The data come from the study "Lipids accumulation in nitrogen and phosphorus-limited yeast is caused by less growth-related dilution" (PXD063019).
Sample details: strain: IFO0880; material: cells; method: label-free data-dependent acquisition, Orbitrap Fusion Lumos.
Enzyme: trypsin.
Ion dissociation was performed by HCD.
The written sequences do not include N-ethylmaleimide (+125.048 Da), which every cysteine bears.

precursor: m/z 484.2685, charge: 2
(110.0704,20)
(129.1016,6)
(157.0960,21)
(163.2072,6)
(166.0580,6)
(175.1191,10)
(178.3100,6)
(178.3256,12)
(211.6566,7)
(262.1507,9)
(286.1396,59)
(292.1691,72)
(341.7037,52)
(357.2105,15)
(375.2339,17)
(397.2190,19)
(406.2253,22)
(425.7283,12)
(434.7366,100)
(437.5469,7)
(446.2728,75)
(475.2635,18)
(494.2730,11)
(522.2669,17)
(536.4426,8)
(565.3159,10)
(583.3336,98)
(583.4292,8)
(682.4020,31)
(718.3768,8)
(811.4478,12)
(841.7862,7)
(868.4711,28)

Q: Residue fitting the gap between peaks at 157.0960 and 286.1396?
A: Gap of 129.0436 observed, consistent with residue mass 129.0426 for glutamate (E).

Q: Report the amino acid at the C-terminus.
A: Arginine, i.e. R.

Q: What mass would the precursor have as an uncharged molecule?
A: 966.522 Da = 2 × (m/z − 1.00728).

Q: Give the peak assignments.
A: y(1) +R 175.1191, y(2) +S 262.1507, y(3) +L 375.2339, y(4) +A 446.2728, y(5) +H 583.3336, y(5)^2 292.1691, y(6) +V 682.4020, y(6)^2 341.7037, y(7) +E 811.4478, y(7)^2 406.2253, y(8) +G 868.4711, y(8)^2 434.7366, b(2) +VG 157.0960, b(3) +E 286.1396, b(5) +VH 522.2669, b(8)^2 +ALS 397.2190, y(5)-H2O 565.3159, y(8)-H2O^2 425.7283, a(2) 129.1016, a(5) 494.2730, precursor-H2O^2 475.2635, imm H 110.0704

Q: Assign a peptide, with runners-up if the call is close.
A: VGEVHALSR
Reliability: near certain, 99%

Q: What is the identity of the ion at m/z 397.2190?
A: The m/z 397.2190 peak is b(8)^2, meaning the first 8 residues (VGEVHALS), charge 2+.

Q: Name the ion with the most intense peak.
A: The annotation at m/z 434.7366 is y(8)^2, which stands for the last 8 residues (GEVHALSR), charge 2+.

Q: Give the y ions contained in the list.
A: y1, y2, y3, y4, y5, y6, y7 and y8.

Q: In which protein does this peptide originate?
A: Conserved oligomeric Golgi complex subunit 6 (AAT19DRAFT_10846, A0A2S9ZY36, Rhodotorula toruloides), residues 384 to 392; it is shared, with other genes numbering 3.